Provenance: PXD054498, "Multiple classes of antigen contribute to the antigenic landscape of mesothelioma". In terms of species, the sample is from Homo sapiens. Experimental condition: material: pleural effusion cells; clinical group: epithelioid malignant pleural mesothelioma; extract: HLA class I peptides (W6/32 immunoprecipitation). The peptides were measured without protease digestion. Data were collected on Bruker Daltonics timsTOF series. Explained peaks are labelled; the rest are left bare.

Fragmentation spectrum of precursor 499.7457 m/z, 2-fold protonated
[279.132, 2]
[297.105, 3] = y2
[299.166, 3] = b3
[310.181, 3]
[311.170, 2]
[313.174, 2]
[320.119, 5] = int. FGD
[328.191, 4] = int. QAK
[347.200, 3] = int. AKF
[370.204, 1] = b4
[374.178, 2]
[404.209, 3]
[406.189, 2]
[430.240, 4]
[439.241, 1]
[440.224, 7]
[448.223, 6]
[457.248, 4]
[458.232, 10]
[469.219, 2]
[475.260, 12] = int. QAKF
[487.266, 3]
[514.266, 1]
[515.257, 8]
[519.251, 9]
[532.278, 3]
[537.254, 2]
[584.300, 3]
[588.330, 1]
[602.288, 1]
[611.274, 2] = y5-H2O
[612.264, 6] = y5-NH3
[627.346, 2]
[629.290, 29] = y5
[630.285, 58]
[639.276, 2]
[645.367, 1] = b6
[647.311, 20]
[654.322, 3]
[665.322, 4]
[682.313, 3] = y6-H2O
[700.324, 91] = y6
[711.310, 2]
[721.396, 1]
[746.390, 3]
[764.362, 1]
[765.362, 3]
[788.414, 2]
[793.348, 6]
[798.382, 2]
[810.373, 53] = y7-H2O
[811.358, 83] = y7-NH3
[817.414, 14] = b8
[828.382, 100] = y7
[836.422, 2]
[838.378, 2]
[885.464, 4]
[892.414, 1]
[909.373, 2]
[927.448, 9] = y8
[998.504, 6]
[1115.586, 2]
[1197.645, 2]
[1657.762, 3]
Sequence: AVQAKFGDY - very strong
PTMs: none
Mass error: -10.1 ppm
Matched intensity: 67%
Cleavages seen: 7 of 8
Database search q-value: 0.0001
From protein: Ezrin (EZR, P15311)
Observed mass: 997.477 Da
Order taken from the database: K5-F6